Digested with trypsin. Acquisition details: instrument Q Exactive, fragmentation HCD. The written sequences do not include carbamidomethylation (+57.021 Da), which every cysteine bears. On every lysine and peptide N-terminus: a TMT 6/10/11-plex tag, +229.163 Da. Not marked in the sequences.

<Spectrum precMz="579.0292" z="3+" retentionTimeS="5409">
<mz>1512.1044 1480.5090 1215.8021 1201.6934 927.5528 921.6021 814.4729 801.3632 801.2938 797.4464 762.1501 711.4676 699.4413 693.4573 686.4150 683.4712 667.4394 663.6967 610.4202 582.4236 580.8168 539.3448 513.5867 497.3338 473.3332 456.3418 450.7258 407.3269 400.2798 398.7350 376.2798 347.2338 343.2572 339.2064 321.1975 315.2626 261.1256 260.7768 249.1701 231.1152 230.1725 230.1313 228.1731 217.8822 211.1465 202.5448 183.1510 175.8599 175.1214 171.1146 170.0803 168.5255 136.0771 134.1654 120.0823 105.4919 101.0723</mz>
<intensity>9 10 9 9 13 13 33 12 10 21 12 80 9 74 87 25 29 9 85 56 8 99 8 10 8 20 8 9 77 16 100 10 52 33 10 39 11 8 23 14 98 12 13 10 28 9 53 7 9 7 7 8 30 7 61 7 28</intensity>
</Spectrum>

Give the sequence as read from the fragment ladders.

A precursor at m/z 579.0292 with charge 3+ means a neutral mass of 1734.066 Da.

With water plus a proton (19.018) as the starting point, the y ladder from the C-terminus reads:
y1 376.2798: +357.2620 = K(+229.16)
y2 539.3448: +163.0650 = Y
y3 686.4150: +147.0702 = F
y4 814.4729: +128.0579 = Q
y5 927.5528: +113.0799 = L/I
Delta (MH+ - last y): 807.52 = a gap, not read here

Beginning at a proton (1.007), read the b ions from the N-terminus:
b1 343.2572: +342.2499 = L/I with the terminal +229.16
b2 400.2798: +57.0226 = G
b3 497.3338: +97.0540 = P
b4 610.4202: +113.0864 = L/I
b5 711.4676: +101.0474 = T
b7 921.6021: +210.1345 = a gap, perhaps L/I + P

The complement of y 927.5528 lies 97.06 from b 711.4676: P

The peptide in the match is IGPITPLQFYK, at 1734.049 Da by calculation. These steps cannot tell L from I.

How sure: confident
Annotation: 101.0723 -> immonium Q; 120.0823 -> immonium F; 136.0771 -> immonium Y; 183.1510 -> internal PI-CO; 211.1465 -> internal PI; 230.1725 -> whole tag; 315.2626 -> a1; 339.2064 -> internal PLQ; 343.2572 -> b1; 376.2798 -> y1; 400.2798 -> b2; 497.3338 -> b3; 539.3448 -> y2; 582.4236 -> a4; 610.4202 -> b4; 683.4712 -> a5; 686.4150 -> y3; 693.4573 -> b5-H2O; 711.4676 -> b5; 797.4464 -> y4-NH3; 814.4729 -> y4; 921.6021 -> b7; 927.5528 -> y5